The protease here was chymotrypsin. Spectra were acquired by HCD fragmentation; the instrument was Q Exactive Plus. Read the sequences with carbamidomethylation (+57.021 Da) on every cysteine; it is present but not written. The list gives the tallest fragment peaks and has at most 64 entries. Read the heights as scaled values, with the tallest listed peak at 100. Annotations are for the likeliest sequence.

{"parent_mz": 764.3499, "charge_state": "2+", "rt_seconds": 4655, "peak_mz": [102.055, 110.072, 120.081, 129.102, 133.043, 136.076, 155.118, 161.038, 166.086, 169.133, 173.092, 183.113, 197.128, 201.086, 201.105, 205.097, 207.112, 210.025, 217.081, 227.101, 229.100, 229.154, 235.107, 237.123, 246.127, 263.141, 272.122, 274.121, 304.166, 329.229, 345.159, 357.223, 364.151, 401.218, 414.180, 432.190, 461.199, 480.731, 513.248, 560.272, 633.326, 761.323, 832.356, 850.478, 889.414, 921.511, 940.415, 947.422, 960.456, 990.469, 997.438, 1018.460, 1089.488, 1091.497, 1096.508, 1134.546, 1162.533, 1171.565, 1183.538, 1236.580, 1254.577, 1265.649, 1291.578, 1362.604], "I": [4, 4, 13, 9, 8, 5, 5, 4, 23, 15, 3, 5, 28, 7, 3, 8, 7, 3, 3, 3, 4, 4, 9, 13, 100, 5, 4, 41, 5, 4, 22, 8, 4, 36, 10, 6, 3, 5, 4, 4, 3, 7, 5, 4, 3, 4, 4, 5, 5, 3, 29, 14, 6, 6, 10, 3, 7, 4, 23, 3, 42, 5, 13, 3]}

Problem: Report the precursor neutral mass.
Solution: By the relation M = (m/z − 1.00728) × 2, M is 1526.685 Da.

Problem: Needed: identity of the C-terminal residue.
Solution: Residue: phenylalanine (F).

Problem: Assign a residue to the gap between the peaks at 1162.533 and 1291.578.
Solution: Gap: 129.045 | Match: glutamate (E) | Residue mass: 129.043

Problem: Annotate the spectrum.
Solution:
* 246.13 = a2
* 1254.58 = y12
* 274.12 = b2
* 997.44 = y9
* 166.09 = y1
* 1183.54 = y11
* 345.16 = b3
* 120.08 = F immonium
* 1291.58 = b12
* 237.12 = y2
* 414.18 = b4-18
* 1096.51 = y10
* 133.04 = a1
* 1162.53 = b11
* 201.09 = internal AE
* 432.19 = b4
* 1091.50 = b10
* 960.46 = b9
* 480.73 = b9^2+
* 513.25 = b5-18
* 102.06 = E immonium
* 940.42 = y8
* 272.12 = internal AEA
* 1362.60 = b13
* 173.09 = internal AE-28

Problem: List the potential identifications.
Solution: CIASVGSREMAEAF (99%)

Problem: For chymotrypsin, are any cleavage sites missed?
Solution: No missed cleavages.

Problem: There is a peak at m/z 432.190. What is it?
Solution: It is b4 at m/z 432.190: the first 4 residues (CIAS), charge 1+.

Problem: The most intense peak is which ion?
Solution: Ion: a2. m/z: 246.127. Corresponds to the first 2 residues (CI), charge 1+, minus CO.